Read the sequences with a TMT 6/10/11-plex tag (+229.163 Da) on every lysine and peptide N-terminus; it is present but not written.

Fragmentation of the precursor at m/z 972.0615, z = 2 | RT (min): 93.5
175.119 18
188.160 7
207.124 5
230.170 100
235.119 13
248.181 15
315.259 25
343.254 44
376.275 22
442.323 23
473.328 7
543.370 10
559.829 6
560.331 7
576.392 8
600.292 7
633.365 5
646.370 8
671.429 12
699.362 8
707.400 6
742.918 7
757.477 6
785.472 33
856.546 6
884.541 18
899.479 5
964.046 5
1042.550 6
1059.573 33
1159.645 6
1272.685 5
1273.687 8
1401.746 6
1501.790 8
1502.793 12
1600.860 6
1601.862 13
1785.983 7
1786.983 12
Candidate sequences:
#1 IVTQNVPHFFAVVSR | 99%
Molecular formula: C88[13C]4H144N23[15N]O22
Intensity explained: 75%
Protein: Ankyrin (Ank, Q24241)
Organism: Drosophila melanogaster
Measured neutral mass: 1942.108 Da
Explained peaks:
175.119 y1
207.124 PH-CO internal
230.170 cleaved tag
235.119 PH internal
315.259 a1
343.254 b1
442.323 b2
543.370 b3
559.829 b8++
560.331 b8++ 13C
600.292 PHFFA internal
633.365 b9++
671.429 b4
699.362 PHFFAV internal
757.477 a5
785.472 b5
856.546 a6
884.541 b6
1042.550 y9-NH3
1059.573 y9
1272.685 y11
1501.790 y13
1502.793 y13 13C
1600.860 y14

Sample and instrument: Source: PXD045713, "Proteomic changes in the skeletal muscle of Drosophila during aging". The sample derives from Drosophila melanogaster. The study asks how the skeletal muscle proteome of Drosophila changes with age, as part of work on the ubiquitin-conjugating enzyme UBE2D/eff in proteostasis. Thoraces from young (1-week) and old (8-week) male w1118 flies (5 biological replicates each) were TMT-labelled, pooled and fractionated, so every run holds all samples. Conditions of this sample: run type: fraction series; strain: w1118; material: thorax (skeletal muscle), male; mixed conditions: age 1 week and 8 weeks; fraction: 15. Digestion enzyme: trypsin. Acquisition details: instrument Orbitrap Fusion, fragmentation HCD.